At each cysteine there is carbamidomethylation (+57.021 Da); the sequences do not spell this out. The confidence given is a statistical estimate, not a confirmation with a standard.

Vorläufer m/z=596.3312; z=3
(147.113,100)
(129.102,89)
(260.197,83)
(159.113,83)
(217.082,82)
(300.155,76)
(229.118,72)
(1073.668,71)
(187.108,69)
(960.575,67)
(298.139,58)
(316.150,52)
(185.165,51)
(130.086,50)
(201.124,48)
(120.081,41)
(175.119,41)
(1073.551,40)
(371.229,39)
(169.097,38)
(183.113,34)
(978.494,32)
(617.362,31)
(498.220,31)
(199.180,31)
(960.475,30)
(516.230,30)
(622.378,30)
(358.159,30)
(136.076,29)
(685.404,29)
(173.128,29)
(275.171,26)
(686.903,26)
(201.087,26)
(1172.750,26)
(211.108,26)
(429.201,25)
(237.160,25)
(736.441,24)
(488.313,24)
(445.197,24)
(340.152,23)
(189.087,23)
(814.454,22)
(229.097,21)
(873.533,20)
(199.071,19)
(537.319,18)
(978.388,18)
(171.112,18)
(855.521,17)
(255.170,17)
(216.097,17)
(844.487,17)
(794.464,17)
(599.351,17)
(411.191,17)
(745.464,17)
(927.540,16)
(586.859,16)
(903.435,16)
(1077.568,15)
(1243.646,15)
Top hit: VSEVEAVLSQKEVELK (0.99)
PTMs: none
Monoisotopic mass: 1785.9724 Da
Mass error: -0.3 ppm
Backbone bonds with an ion: 11 of 15
Taxon: Homo sapiens
Measured neutral mass: 1785.972 Da
Identified fragments: 147.113 (y1), 129.102 (y1-H2O), 260.197 (y2), 159.113 (a2), 187.108 (b2), 298.139 (b3-H2O), 316.150 (b3), 130.086 (y1-NH3), 371.229 (y3-H2O), 169.097 (b2-H2O), 617.362 (y5), 622.378 (y11^2), 686.903 (y12^2), 429.201 (int(EVEA)), 736.441 (y13^2), 488.313 (y4), 445.197 (int(SEVE)), 537.319 (y9^2), 599.351 (y5-H2O), 745.464 (y6), 586.859 (y10^2)

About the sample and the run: Organism(s): Homo sapiens. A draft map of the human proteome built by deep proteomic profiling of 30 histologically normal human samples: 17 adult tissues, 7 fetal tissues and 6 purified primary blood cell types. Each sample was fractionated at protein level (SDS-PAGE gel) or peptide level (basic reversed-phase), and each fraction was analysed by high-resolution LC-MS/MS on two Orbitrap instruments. Conditions of this sample: clinical group: histologically normal; time: adult; material: frontal cortex; extract: basic reversed-phase peptide fractionation; method: basic reversed-phase fractionation, LTQ Orbitrap Elite; fraction: 20. Proteins were cut into peptides with trypsin. Fragmentation | HCD.